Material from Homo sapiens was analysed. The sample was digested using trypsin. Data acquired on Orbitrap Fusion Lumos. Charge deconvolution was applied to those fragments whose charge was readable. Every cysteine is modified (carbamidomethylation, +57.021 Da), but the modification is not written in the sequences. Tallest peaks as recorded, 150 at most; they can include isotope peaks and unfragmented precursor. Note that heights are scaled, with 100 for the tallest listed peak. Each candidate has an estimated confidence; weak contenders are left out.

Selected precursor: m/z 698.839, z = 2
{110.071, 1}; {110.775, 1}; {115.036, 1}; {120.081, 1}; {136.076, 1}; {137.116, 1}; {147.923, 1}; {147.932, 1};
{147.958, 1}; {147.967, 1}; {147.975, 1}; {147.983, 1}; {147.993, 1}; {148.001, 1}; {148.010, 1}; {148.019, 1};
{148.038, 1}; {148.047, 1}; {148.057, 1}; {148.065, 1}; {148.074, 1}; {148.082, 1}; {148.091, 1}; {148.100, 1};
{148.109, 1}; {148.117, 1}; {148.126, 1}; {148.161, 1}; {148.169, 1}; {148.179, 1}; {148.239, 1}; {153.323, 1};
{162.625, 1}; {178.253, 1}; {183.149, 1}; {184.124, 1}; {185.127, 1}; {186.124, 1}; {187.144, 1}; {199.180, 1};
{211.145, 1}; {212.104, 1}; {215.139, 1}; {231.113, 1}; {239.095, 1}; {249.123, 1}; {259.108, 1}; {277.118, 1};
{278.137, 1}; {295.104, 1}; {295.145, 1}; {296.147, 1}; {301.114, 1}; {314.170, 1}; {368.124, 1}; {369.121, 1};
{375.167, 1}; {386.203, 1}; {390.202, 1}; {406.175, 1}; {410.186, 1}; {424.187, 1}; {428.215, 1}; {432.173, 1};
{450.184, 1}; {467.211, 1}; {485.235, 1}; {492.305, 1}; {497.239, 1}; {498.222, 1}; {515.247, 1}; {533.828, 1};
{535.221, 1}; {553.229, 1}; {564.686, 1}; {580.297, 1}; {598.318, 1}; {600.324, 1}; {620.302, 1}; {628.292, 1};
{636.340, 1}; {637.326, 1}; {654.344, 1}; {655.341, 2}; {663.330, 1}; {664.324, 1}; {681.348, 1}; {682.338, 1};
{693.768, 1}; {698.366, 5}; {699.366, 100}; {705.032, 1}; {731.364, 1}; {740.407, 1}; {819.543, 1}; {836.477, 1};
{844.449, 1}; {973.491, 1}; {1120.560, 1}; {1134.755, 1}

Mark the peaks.
y5 = 600.324, y6 = 731.364, y7 = 844.449, y8 = 973.491, y9 = 1120.560, b2 = 277.118, b3 = 424.187, b4 = 553.229, y1-H2O = 137.116, b2-H2O = 259.108, b3-H2O = 406.175, b4-H2O = 535.221, a2 = 249.123, internal-PNY = 375.167, internal-FEI = 390.202, imm. F = 120.081, imm. Y = 136.076

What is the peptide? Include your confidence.
EFFEIMPNYAK(+8.01), 99%

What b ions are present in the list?
b2, b3 and b4.